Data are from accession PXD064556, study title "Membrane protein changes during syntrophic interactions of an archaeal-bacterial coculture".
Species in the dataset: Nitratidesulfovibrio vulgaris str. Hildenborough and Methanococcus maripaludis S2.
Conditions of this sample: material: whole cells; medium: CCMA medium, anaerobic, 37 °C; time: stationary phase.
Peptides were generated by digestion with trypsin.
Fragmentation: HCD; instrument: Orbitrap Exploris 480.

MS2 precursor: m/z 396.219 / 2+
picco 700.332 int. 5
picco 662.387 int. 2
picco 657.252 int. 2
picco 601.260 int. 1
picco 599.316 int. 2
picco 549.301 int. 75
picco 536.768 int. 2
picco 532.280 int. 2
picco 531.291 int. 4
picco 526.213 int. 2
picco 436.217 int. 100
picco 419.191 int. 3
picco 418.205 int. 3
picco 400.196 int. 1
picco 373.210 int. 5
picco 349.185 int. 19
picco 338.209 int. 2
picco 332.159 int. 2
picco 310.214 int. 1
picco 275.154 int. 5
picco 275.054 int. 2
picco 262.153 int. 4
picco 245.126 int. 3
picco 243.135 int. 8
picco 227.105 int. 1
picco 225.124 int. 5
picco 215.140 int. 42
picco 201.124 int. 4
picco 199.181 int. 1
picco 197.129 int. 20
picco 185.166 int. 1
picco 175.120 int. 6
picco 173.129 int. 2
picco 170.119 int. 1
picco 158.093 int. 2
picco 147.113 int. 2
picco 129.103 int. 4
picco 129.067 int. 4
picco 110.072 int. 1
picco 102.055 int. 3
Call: EIISSSR
Chance of being right: 0.99
Modified residues: none; Elemental formula: C32H58N10O13; Calculated mass: 790.4185 Da; Matched intensity: 83%; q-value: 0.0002; Source protein: Bifunctional chorismate mutase/prephenate dehydratase (DVU_0462, Q72EV6); Location: 89-95; Taxon: Nitratidesulfovibrio vulgaris; Observed mass: 790.423 Da; Order not fixed by the main ion series: none
Fragment assignments:
picco 700.332 int. 5 (none)
picco 662.387 int. 2 (y6)
picco 657.252 int. 2 (none)
picco 601.260 int. 1 (none)
picco 599.316 int. 2 (none)
picco 549.301 int. 75 (y5)
picco 536.768 int. 2 (none)
picco 532.280 int. 2 (y5-17)
picco 531.291 int. 4 (y5-18)
picco 526.213 int. 2 (none)
picco 436.217 int. 100 (y4)
picco 419.191 int. 3 (y4-17)
picco 418.205 int. 3 (y4-18)
picco 400.196 int. 1 (none)
picco 373.210 int. 5 (none)
picco 349.185 int. 19 (y3)
picco 338.209 int. 2 (b3-18)
picco 332.159 int. 2 (y3-17)
picco 310.214 int. 1 (none)
picco 275.154 int. 5 (y5^2+)
picco 275.054 int. 2 (none)
picco 262.153 int. 4 (y2)
picco 245.126 int. 3 (y2-17)
picco 243.135 int. 8 (b2)
picco 227.105 int. 1 (none)
picco 225.124 int. 5 (b2-18)
picco 215.140 int. 42 (a2)
picco 201.124 int. 4 (int(IS))
picco 199.181 int. 1 (none)
picco 197.129 int. 20 (none)
picco 185.166 int. 1 (none)
picco 175.120 int. 6 (y1)
picco 173.129 int. 2 (int(IS-28))
picco 170.119 int. 1 (none)
picco 158.093 int. 2 (y1-17)
picco 147.113 int. 2 (none)
picco 129.103 int. 4 (none)
picco 129.067 int. 4 (none)
picco 110.072 int. 1 (none)
picco 102.055 int. 3 (a1)